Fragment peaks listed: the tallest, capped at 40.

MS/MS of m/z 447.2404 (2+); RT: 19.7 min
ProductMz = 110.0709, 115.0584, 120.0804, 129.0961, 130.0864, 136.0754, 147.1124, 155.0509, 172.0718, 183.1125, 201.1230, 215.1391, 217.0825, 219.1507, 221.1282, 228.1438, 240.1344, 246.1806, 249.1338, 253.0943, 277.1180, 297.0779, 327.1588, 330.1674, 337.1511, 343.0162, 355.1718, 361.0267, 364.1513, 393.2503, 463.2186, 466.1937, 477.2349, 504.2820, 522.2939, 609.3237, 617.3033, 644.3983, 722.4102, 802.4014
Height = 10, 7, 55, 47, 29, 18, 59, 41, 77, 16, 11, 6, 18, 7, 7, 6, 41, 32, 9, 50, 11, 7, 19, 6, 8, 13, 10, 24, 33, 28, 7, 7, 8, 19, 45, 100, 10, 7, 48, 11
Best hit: GNLSEFVK 99%
Modifications: none
Molecular formula: C40H64N10O13
Monoisotopic mass: 892.4654 Da
Mass error: +0.9 ppm
Intensity explained: 62%
Backbone bonds with an ion: 6 of 7
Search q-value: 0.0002
Precursor neutral mass: 892.466 Da
Order taken from the database: G1-N2
Fragment ions: imm. F at 120.0804, y1-NH3+ at 130.0864, y1+ at 147.1124, b2+ at 172.0718, internal LS-H2O at 183.1125, internal LS at 201.1230, internal SE at 217.0825, y2+ at 246.1806, internal EF at 277.1180, internal LSE at 330.1674, internal SEF at 364.1513, y3+ at 393.2503, internal SEFV at 463.2186, internal LSEF at 477.2349, y4-H2O+ at 504.2820, y4+ at 522.2939, y5+ at 609.3237, y6+ at 722.4102

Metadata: Digestion was done with trypsin.